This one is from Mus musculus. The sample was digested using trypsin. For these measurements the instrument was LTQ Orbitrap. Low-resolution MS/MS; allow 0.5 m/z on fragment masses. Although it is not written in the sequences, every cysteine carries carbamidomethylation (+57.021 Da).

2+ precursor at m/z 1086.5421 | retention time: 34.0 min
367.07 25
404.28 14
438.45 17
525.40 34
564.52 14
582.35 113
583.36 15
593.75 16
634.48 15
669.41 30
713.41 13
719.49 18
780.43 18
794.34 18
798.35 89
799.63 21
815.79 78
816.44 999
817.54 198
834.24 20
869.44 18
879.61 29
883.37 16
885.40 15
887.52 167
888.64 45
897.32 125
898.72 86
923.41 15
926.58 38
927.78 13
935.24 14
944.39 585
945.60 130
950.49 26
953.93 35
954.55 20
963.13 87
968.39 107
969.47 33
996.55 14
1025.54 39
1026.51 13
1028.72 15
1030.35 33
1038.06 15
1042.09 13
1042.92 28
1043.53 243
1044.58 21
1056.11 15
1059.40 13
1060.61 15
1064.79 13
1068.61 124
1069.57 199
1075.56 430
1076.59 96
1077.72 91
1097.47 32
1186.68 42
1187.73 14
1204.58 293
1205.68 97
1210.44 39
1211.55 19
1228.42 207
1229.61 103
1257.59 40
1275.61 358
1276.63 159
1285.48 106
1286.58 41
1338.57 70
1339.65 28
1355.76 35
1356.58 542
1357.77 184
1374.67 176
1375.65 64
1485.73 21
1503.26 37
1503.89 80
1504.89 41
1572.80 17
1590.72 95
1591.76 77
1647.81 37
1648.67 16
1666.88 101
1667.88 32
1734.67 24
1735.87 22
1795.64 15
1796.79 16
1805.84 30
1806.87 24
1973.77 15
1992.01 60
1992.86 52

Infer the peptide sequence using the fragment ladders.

The uncharged mass of the precursor at m/z 1086.5421 (2+) is 2171.070 Da.

y-ion ladder, read starting at the C-terminus, from H2O plus a proton (19.018):
y ion 367.07: +348.05 = a stretch that the mass alone does not identify
y ion 525.40: +158.33 = a gap (could be A + S, or G + T, in either order)
y ion 582.35: +56.95 = G
y ion 816.44: +234.09 = a gap (could be A + Y, or F + S, or H + P, or M(+15.99) + S, in either order)
y ion 887.52: +71.08 = A
y ion 944.39: +56.87 = G
y ion 1075.56: +131.17 = M
y ion 1204.58: +129.02 = E
y ion 1275.61: +71.03 = A
y ion 1374.67: +99.06 = V
y ion 1503.89: +129.22 = E
y ion 1666.88: +162.99 = Y
Whole peptide (MH+) minus the last y ion: 505.20 = a stretch that the mass alone does not identify

b ladder, read from the N-terminal end, beginning with a proton (1.007):
b ion 669.41: +668.40 = a stretch that the mass alone does not identify
b ion 798.35: +128.94 = E
b ion 897.32: +98.97 = V
b ion 968.39: +71.07 = A
b ion 1097.47: +129.08 = E
b ion 1228.42: +130.95 = M
b ion 1285.48: +57.06 = G
b ion 1356.58: +71.10 = A
b ion 1590.72: +234.14 = a gap (could be A + Y, or F + S, or H + P, or M(+15.99) + S, in either order)
b ion 1647.81: +57.09 = G
b ion 1734.67: +86.86 = S
b ion 1805.84: +71.17 = A
b ion 1992.01: +186.17 = a gap (could be W, or A + D, or E + G, or S + V, in either order)
Last b ion to MH+ minus water: 162.06 = a stretch that the mass alone does not identify

Combined: <gap 505.20>YEVAEMGA<gap 234.14>GSA<gap 186.17><gap 162.06>. These steps give only the mass of each gap.

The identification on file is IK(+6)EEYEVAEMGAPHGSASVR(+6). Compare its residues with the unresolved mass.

IK(+6)EE weighs 505.284, for the gap of 505.20.
PH weighs 234.112, for the gap of 234.14.
SV weighs 186.100, for the gap of 186.17.
R(+6) weighs 162.121, for the gap of 162.06.
Its calculated mass is 2171.072 Da, and the precursor gives 2171.070.

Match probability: 0.99
Annotation:
| m/z | ion |
|---|---|
| 367.07 | y3 |
| 525.40 | y5 |
| 582.35 | y6 |
| 816.44 | y8 |
| 887.52 | y9 |
| 944.39 | y10 |
| 1075.56 | y11 |
| 1204.58 | y12 |
| 1275.61 | y13 |
| 1374.67 | y14 |
| 1503.89 | y15 |
| 1666.88 | y16 |
| 898.72 | y17^2 |
| 963.13 | y18^2 |
| 669.41 | b5 |
| 798.35 | b6 |
| 897.32 | b7 |
| 968.39 | b8 |
| 1097.47 | b9 |
| 1228.42 | b10 |
| 1285.48 | b11 |
| 1356.58 | b12 |
| 1590.72 | b14 |
| 1647.81 | b15 |
| 1734.67 | b16 |
| 1805.84 | b17 |
| 1992.01 | b19 |
| 926.58 | y10-H2O |
| 1186.68 | y12-H2O |
| 1485.73 | y15-H2O |
| 953.93 | y18-H2O^2 |
| 879.61 | b7-H2O |
| 950.49 | b8-H2O |
| 1210.44 | b10-H2O |
| 1338.57 | b12-H2O |
| 1069.57 | a9 |
| 583.36 | y6 isotope |
| 817.54 | y8 isotope |
| 888.64 | y9 isotope |
| 969.47 | b8 isotope |
| 1076.59 | y11 isotope |
| 1187.73 | y12-H2O isotope |
| 1205.68 | y12 isotope |
| 1229.61 | b10 isotope |
| 1276.63 | y13 isotope |
| 1286.58 | b11 isotope |
| 1357.77 | b12 isotope |
| 1375.65 | y14 isotope |
| 1504.89 | y15 isotope |
| 1591.76 | b14 isotope |
| 1667.88 | y16 isotope |
| 1806.87 | b17 isotope |
| 1992.86 | b19 isotope |